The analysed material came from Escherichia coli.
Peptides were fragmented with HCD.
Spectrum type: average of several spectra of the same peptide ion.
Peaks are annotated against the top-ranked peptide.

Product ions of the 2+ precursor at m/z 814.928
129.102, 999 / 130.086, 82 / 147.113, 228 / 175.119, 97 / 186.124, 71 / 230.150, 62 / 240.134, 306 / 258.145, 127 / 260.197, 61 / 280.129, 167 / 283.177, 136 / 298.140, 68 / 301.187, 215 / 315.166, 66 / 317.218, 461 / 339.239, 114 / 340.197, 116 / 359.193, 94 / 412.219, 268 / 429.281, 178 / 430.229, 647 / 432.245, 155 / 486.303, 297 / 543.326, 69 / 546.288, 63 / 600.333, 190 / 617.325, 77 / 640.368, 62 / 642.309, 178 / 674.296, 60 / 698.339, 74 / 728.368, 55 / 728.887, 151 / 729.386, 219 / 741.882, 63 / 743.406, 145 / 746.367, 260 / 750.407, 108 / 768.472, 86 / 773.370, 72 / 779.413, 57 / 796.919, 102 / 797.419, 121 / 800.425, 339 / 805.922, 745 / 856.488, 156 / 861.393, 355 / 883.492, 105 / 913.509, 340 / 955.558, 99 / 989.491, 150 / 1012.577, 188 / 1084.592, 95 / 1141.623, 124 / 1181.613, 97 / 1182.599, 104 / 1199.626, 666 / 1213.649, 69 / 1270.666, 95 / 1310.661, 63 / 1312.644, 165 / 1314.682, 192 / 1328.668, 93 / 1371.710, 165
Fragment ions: 129.102 is y1-H2O, 130.086 is y1-NH3, 147.113 is y1, 230.150 is internal TK, 240.134 is internal KE-H2O, 258.145 is internal KE, 260.197 is y2, 283.177 is b3-H2O, 301.187 is b3, 317.218 is y3, 339.239 is internal PIK, 359.193 is internal TKE, 412.219 is b4-H2O, 430.229 is b4, 432.245 is y4, 546.288 is y5, 617.325 is y6, 640.368 is b6, 728.887 is y13 2+, 729.386 is y13 2+ isotope, 741.882 is b14 2+, 746.367 is y7, 779.413 is y14 2+, 805.922 is parent-H2O 2+, 861.393 is y8, 883.492 is b8, 989.491 is y9, 1181.613 is y11-H2O, 1182.599 is y11-NH3, 1199.626 is y11, 1310.661 is y12-H2O, 1312.644 is b12, 1328.668 is y12
Candidate peptides:
- ATKEPIKN(+0.98)EANN(+0.98)GLK - 99%
Mods: deamidation on N8 and deamidation on N12
Chemical formula: C69H117N19O26
Theoretical neutral mass: 1627.8417 Da
Bonds covered: 13 of 14